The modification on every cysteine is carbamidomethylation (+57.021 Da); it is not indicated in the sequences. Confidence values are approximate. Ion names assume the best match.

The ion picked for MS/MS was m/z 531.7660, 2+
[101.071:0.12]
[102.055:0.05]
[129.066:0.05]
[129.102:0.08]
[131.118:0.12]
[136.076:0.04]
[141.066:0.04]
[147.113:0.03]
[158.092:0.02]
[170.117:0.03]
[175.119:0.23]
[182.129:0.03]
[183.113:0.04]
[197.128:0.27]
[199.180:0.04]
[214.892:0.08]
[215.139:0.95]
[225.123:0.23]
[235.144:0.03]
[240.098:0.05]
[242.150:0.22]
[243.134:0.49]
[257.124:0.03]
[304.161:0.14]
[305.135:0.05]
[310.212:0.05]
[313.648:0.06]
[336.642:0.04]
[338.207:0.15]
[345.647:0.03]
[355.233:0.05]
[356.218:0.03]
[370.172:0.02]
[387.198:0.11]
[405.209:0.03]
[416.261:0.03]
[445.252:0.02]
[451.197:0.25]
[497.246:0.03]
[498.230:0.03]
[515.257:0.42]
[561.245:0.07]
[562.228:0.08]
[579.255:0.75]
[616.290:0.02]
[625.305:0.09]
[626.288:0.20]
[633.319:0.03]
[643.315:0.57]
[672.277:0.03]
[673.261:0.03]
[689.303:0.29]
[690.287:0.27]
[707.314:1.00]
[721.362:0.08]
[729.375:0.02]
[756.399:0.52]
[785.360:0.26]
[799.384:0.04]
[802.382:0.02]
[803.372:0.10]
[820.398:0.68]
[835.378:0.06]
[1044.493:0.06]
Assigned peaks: {"175.119": "y1", "304.161": "y2", "451.197": "y3", "579.255": "y4", "707.314": "y5", "820.398": "y6", "243.134": "b2", "356.218": "b3", "158.092": "y1-NH3", "387.198": "y3-CH4SO", "515.257": "y4-CH4SO", "561.245": "y4-H2O", "562.228": "y4-NH3", "643.315": "y5-CH4SO", "689.303": "y5-H2O", "690.287": "y5-NH3", "345.647": "y5-NH3 2+", "756.399": "y6-CH4SO", "802.382": "y6-H2O", "803.372": "y6-NH3", "225.123": "b2-H2O", "338.207": "b3-H2O", "102.055": "a1", "215.139": "a2", "242.150": "int(LQ)", "257.124": "int(QQ)", "355.233": "int(LLQ)", "101.071": "imm Q"}
Possible peptides:
  ELLQQM[+15.9949]ER	confident
Mods: oxidation on M6
Molecular formula: C43H75N13O16S
Precursor error: -0.1 ppm
Backbone bonds with an ion: 6 of 7
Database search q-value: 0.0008
From protein: Glutathione S-transferase LANCL1 (LANCL1, O43813)
Protein positions: 42-49
Taxon: Homo sapiens

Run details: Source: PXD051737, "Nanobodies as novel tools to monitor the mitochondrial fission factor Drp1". Sample organism: Homo sapiens. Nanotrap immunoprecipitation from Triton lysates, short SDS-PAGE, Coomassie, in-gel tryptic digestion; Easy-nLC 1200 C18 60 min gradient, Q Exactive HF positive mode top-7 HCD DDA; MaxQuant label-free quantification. The proteins underwent trypsin digestion. Instrument | Q Exactive HF. Peaks come from MaxQuant's processed lists, in which most multiply charged fragments are given as 1+.